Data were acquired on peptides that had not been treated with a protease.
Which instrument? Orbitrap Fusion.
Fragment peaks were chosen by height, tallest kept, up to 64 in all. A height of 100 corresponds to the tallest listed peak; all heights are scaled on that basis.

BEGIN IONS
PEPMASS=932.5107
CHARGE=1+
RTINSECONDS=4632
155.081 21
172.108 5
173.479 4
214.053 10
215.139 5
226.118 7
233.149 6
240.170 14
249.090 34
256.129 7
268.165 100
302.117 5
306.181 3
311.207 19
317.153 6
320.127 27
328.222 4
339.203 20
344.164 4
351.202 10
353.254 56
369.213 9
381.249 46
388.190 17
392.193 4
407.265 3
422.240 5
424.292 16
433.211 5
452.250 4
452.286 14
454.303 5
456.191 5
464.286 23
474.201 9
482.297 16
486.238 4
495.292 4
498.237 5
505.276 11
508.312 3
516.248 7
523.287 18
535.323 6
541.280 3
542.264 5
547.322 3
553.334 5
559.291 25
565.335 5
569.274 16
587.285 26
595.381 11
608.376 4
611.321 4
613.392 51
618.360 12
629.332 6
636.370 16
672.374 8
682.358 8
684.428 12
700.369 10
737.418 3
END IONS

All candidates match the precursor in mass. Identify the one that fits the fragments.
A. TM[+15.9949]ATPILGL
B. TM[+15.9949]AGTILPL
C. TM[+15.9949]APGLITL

C
b and y ions that find a matching peak: 4 for A, 4 for B and 8 for C.

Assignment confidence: very strong, 99%
Ions assigned:
ion	m/z
y2-H2O	215.139
internal APG	226.118
y2	233.149
b2	249.090
b3-CH4SO	256.129
internal PGL	268.165
b3	320.127
y3-H2O	328.222
internal APGL	339.203
internal PGLI	381.249
b5-H2O	456.191
b5	474.201
internal PGLIT	482.297
b6-CH4SO	523.287
a6	559.291
b6-H2O	569.274
b6	587.285
y6-H2O	595.381
y6	613.392
b7-CH4SO	636.370
a7	672.374
b7-H2O	682.358
y7	684.428
b7	700.369
b8-CH4SO	737.418